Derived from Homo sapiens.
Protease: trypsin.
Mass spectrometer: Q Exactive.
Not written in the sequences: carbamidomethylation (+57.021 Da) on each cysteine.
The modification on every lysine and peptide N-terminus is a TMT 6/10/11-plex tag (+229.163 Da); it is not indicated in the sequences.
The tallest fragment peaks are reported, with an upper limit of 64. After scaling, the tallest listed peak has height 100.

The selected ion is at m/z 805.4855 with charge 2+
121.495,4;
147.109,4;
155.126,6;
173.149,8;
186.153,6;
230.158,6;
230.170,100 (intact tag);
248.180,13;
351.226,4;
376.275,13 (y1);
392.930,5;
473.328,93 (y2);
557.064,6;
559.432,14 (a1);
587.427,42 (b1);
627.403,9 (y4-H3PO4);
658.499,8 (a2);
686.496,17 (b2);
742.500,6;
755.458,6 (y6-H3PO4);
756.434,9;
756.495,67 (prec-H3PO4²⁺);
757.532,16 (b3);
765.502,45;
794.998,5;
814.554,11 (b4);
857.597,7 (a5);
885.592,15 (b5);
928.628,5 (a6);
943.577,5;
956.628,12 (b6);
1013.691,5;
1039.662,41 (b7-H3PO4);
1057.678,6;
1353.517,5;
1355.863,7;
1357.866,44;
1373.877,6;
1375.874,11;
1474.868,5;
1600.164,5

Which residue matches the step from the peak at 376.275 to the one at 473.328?
gap=97.053; residue=proline (P); residue mass=97.053

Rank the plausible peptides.
1. KVAGAAT[Phospho]PK (very high)